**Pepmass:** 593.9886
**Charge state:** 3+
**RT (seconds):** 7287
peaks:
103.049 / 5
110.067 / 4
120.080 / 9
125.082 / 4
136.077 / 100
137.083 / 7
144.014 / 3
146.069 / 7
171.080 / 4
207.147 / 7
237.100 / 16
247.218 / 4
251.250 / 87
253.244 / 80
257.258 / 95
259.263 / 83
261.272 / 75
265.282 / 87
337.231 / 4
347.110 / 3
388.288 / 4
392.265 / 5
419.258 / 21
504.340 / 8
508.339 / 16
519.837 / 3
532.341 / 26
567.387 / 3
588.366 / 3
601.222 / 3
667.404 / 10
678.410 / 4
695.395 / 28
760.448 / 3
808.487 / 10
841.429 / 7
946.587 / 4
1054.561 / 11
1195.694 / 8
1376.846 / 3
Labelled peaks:
m/z 136.077: immonium Y
m/z 419.258: b1
m/z 504.340: a2
m/z 508.339: y2
m/z 532.341: b2
m/z 667.404: a3
m/z 695.395: b3
m/z 808.487: b4
m/z 841.429: y5
m/z 1054.561: b6
Interpretation: [+304.2071]-NIYLMDMSGK[+304.2071]
Certainty: 99%
Calculated mass: 1778.9556 Da; Error: -6.5 ppm; Matched intensity: 27%; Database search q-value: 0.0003; Neutral mass: 1778.944 Da; Order not shown by the fragments: M7-S8, G9-K10

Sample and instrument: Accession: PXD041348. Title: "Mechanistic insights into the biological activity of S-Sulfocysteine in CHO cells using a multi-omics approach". Sample origin: Cricetulus griseus. Proteolysis was carried out with trypsin. Acquired on timsTOF Pro.